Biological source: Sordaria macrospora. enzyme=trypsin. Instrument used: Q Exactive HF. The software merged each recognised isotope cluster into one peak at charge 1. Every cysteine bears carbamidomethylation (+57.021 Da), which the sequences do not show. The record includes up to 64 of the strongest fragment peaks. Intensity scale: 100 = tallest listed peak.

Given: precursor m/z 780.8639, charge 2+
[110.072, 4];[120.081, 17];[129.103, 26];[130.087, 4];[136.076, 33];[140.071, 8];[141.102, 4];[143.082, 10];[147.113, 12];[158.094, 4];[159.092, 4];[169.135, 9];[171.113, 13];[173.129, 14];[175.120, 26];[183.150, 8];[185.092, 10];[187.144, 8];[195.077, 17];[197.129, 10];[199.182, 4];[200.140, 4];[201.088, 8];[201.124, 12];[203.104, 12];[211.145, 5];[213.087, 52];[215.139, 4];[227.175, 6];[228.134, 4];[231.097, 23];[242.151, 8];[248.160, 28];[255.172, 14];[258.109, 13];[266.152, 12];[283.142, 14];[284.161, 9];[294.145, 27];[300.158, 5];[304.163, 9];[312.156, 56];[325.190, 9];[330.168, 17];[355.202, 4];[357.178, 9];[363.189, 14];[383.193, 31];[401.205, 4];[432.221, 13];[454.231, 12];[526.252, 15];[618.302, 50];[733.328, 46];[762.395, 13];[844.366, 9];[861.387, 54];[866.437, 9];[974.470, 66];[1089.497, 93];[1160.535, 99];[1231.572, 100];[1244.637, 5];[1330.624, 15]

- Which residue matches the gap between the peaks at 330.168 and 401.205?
  The step is 71.037; alanine (A) has residue mass 71.037 and matches it.

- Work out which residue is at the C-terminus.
  Arginine (R)

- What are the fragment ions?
  175.120: y(1)+ +R
304.163: y(2)+ +E
432.221: y(3)+ +Q
618.302: y(4)+ +W
733.328: y(5)+ +D
861.387: y(6)+ +Q
974.470: y(7)+ +L
1089.497: y(8)+ +D
1160.535: y(9)+ +A
1231.572: y(10)+ +A
231.097: b(2)+ +ET
330.168: b(3)+ +V
401.205: b(4)+ +A
158.094: y(1)-NH3+
844.366: y(6)-NH3+
213.087: b(2)-H2O+
312.156: b(3)-H2O+
383.193: b(4)-H2O+
454.231: b(5)-H2O+
203.104: a(2)+
143.082: AA internal
171.113: VA internal
173.129: TV-CO internal
201.124: TV internal
242.151: LQ internal
258.109: QE internal
300.158: ADL internal
357.178: DLQ internal
159.092: W immonium

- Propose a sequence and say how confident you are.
  ETVAADLQDWQER - 90%

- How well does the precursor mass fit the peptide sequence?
  The theoretical m/z is 780.8681, which gives an error of -5.3 ppm.

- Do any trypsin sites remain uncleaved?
  Missed sites: 0.

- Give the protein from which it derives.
  Uncharacterized protein (SMACR_08016, A0A8S8ZWG8), residues 395 to 407.